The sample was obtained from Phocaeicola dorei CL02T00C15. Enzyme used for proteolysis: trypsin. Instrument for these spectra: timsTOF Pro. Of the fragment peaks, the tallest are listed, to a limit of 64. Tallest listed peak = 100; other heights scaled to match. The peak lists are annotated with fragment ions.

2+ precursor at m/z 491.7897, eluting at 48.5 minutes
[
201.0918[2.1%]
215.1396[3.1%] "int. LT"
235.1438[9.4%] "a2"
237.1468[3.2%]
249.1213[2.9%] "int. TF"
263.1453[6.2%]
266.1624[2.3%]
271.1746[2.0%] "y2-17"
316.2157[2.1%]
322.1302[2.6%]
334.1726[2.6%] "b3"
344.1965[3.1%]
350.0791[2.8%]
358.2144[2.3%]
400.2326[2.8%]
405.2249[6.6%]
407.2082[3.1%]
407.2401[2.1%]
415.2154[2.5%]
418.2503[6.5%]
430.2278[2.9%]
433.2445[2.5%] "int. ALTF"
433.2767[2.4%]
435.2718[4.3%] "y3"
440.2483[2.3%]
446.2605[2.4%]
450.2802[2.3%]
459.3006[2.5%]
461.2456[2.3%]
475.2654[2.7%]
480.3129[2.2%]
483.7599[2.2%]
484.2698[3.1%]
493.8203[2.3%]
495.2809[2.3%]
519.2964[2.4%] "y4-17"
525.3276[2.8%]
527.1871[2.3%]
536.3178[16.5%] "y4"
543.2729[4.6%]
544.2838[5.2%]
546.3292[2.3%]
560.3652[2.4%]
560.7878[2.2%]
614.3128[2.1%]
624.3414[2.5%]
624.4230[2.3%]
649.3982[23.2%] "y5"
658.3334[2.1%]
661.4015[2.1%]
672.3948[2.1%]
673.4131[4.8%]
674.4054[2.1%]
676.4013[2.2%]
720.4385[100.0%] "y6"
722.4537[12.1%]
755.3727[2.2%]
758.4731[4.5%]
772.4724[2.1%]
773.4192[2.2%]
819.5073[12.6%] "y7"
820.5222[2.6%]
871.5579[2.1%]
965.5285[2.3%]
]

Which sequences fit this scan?
* YVALTFLR 0.99

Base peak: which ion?
The identity of the m/z 720.4385 peak is y6: the last 6 residues (ALTFLR), charge 1+.

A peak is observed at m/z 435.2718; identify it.
At m/z 435.2718: y3, corresponding to the last 3 residues (FLR), charge 1+.

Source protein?
Fumarate hydratase class I (FSA04_08550, A0A5C6L9Y1), residues 85 to 92; the same sequence is also encoded elsewhere (other genes: 2).